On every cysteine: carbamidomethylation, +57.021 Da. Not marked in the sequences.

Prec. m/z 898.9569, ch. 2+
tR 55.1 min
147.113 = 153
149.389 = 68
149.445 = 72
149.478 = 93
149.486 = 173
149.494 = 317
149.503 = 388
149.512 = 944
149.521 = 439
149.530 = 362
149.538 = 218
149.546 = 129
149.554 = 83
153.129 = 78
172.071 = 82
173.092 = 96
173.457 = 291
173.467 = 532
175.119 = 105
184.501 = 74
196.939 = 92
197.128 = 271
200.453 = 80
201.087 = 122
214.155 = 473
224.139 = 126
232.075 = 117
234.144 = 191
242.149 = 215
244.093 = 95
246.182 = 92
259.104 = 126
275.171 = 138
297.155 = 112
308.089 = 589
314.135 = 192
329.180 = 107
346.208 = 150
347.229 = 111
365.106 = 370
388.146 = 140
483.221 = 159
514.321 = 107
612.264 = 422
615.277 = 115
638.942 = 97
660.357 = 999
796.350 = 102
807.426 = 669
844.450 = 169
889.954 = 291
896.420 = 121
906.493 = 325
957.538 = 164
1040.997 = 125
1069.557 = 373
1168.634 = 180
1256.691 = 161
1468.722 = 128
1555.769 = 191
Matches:
1. QLSGNEVYVFPTDISK (99%)
Molecular formula: C81H125N19O27; Calculated mass: 1795.8992 Da; Intensity explained: 41%; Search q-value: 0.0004; Order taken from the database: Q1-L2, G4-E6, P11-D13
Ion assignments:
147.113  y1
214.155  a2
224.139  b2-H2O
234.144  y2
242.149  b2
259.104  internal SGN
314.135  internal PTD
329.180  b3
347.229  y3
388.146  internal SGNE
483.221  b5-NH3
612.264  b6-NH3
660.357  y6
807.426  y7
889.954  precursor-H2O(2+)
906.493  y8
1069.557  y9
1168.634  y10
1468.722  y13
1555.769  y14

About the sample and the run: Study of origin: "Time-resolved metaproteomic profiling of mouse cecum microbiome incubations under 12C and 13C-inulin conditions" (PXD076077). Protease: trypsin. These are HCD spectra acquired on Orbitrap Fusion.